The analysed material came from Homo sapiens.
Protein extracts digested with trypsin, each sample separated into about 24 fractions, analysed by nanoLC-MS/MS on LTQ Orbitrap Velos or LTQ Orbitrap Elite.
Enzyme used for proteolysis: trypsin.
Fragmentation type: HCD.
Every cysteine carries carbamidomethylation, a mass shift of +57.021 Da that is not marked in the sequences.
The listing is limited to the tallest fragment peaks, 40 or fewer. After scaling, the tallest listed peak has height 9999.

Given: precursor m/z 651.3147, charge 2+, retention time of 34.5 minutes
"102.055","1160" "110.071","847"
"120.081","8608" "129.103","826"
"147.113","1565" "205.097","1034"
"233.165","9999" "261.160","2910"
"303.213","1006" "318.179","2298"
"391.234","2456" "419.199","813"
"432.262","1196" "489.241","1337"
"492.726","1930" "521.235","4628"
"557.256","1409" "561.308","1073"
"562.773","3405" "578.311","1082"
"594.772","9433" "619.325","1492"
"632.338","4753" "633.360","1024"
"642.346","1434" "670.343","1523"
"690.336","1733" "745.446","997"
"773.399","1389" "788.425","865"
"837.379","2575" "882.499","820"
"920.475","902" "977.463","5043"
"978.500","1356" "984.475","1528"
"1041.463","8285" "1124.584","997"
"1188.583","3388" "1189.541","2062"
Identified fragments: y1 +K 147.113, y2 +R 303.213, y3 +E 432.262, y4 +E 561.308, y5 +E 690.336, y6 +M(+15.99) 837.379, y6(2+) 419.199, y7(2+) +F 492.726, y8 +G 1041.463, y8(2+) 521.235, y9(2+) +F 594.772, b2 +IF 261.160, b3 +G 318.179, y1-H2O 129.103, y8-CH4SO 977.463, y8-CH4SO(2+) 489.241, y9-CH4SO(2+) 562.773, a2 233.165, internal FG 205.097, immonium E 102.055, immonium F 120.081
Hits:
1) IFGFM(+15.99)EEERK - 99%
Elemental formula: C58H88N14O18S
Calculated monoisotopic mass: 1300.6122 Da
Precursor mass error: +2.1 ppm
Matched intensity: 70%
Taxon: Homo sapiens
Precursor neutral mass: 1300.615 Da